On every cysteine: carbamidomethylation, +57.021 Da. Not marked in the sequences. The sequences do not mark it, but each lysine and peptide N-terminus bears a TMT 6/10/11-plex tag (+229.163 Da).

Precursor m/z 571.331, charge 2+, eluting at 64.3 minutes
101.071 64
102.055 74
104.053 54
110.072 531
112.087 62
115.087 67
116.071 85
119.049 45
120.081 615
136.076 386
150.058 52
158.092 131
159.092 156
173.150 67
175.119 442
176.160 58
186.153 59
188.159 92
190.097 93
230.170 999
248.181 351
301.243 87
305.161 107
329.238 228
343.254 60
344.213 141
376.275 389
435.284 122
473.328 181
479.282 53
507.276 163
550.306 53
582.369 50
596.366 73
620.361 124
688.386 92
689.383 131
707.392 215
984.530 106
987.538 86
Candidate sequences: {"NYLSIFR": "98%"}
Mods: only the fixed ones
Chemical formula: C51[13C]4H85N12[15N]O13
Calculated mass: 1140.6494 Da
Intensity explained: 51%
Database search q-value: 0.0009
Source protein: Calpain-1 catalytic subunit (CAPN1, P07384)
Protein positions: 619-625
Protein's organism: Homo sapiens
Neutral mass: 1140.647 Da
Assigned peaks: 230.17 -> tag ion; 120.08 -> immonium F; 175.12 -> y1; 136.08 -> immonium Y; 707.39 -> b4; 507.28 -> b2; 344.21 -> b1; 689.38 -> b4-H2O; 158.09 -> y1-NH3; 620.36 -> b3; 305.16 -> y2-NH3; 112.09 -> immonium R-NH3; 479.28 -> a2

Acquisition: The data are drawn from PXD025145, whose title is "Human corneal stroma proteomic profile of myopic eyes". Sampled organism(s): Homo sapiens. Sample details: run type: fraction series; material: corneal stroma tissue (surgical lenticule); clinical group: myopia; tmt channels: low myopia (3 pools) and high myopia (3 pools); fraction: fraction 14. Digestion of the proteins employed trypsin. Measured on Q Exactive (HCD).